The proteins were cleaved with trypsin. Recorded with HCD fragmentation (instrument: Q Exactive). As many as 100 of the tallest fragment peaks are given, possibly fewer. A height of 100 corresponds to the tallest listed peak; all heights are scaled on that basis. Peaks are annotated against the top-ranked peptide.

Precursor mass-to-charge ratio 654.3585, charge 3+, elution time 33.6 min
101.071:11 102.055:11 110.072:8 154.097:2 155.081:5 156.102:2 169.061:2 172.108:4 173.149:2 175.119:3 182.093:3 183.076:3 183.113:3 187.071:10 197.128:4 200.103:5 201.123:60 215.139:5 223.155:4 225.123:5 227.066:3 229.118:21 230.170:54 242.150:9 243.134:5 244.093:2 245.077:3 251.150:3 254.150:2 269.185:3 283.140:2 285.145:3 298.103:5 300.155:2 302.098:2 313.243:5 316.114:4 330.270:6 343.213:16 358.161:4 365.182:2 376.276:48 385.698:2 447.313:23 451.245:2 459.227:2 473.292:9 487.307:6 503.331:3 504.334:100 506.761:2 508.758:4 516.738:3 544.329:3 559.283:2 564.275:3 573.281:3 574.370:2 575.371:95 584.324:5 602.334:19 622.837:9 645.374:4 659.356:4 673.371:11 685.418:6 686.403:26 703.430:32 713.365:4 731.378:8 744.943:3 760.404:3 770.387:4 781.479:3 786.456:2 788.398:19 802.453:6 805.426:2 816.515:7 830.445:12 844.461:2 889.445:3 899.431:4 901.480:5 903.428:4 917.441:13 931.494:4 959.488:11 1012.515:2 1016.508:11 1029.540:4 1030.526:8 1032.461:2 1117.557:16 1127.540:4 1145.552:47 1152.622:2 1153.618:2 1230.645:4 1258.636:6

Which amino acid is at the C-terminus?
Lysine [K].

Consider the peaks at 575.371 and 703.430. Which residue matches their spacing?
The interval measures 128.059 and matches glutamine (Q), residue mass 128.059.

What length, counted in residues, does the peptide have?
Residues: 14.

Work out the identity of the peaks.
[(376.276, "y1 +K(+229.16)"), (447.313, "y2 +A"), (504.334, "y3 +G"), (575.371, "y4 +A"), (703.430, "y5 +Q"), (816.515, "y6 +I"), (744.943, "y10++"), (802.453, "y11++ +D"), (229.118, "b2 +DL"), (358.161, "b3 +E"), (830.445, "b5 +DK(+229.16)"), (959.488, "b6 +E"), (1016.508, "b7 +G"), (508.758, "b7++"), (1145.552, "b8 +E"), (573.281, "b8++"), (1258.636, "b9 +I"), (487.307, "y3-NH3"), (686.403, "y5-NH3"), (1127.540, "b8-H2O"), (564.275, "b8-H2O++"), (201.123, "a2"), (931.494, "a6"), (1117.557, "a8"), (1230.645, "a9"), (169.061, "int(EG-H2O)"), (172.108, "int(QA-CO)"), (187.071, "int(EG)"), (200.103, "int(QA)"), (215.139, "int(LE-CO)"), (225.123, "int(LE-H2O)"), (227.066, "int(ED-H2O)"), (242.150, "int(IQ)"), (243.134, "int(LE)"), (245.077, "int(ED)"), (298.103, "int(EGE-H2O)"), (300.155, "int(GEI)"), (316.114, "int(EGE)"), (473.292, "int(DK(+229.16))"), (544.329, "int(K(+229.16)EG)"), (584.324, "int(EDK(+229.16)-H2O)"), (602.334, "int(EDK(+229.16))"), (659.356, "int(DK(+229.16)EG)"), (673.371, "int(K(+229.16)EGE)"), (731.378, "int(EDK(+229.16)E)"), (101.071, "immonium Q"), (102.055, "immonium E"), (230.170, "whole tag")]

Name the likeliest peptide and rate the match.
- DLEDK(+229.16)EGEIQAGAK(+229.16) - 99%